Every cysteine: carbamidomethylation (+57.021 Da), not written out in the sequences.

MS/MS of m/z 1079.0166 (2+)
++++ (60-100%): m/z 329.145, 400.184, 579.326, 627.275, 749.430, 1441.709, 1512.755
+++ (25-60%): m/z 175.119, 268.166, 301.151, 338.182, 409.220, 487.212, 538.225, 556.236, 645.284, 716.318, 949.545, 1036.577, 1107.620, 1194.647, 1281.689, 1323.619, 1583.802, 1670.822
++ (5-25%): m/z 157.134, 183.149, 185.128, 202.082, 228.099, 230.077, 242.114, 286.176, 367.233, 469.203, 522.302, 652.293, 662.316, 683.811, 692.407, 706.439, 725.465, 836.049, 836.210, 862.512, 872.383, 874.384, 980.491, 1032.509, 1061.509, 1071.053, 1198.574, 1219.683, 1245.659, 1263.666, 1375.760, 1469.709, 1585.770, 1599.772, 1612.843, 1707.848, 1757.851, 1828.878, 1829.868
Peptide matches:
* (fo)-SNVASSAACSSASSLGLGLAYR - 0.75
* S(fo)NVASSAACSSASSLGLGLAYR - 0.15
From protein: Alpha-internexin (INA, Q16352)
Protein's organism: Homo sapiens
Measured neutral mass: 2156.019 Da
Annotation for the leading candidate:
175.119  y1
338.182  y2
409.220  y3
522.302  y4
579.326  y5
692.407  y6
749.430  y7
862.512  y8
949.545  y9
1036.577  y10
1107.620  y11
1194.647  y12
1281.689  y13
1441.709  y14
1512.755  y15
1583.802  y16
1670.822  y17
1757.851  y18
1828.878  y19
230.077  b2
329.145  b3
400.184  b4
487.212  b5
645.284  b7
716.318  b8
1263.666  y13-18
469.203  b5-18
556.236  b6-18
627.275  b7-18
202.082  a2
301.151  a3
157.134  int LA-28
185.128  int LA
1829.868  y19 13C

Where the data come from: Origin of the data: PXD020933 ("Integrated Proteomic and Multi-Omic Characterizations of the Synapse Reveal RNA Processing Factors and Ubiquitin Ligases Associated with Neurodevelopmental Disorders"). The study's record names Homo sapiens and Mus musculus. Conditions of this sample: strain: hiPSC-derived induced neurons; material: induced neurons; time: 3 weeks; extract: postsynaptic density fraction. Digestion enzyme: trypsin. Mass spectrometer: Q Exactive. Fragmentation method: HCD.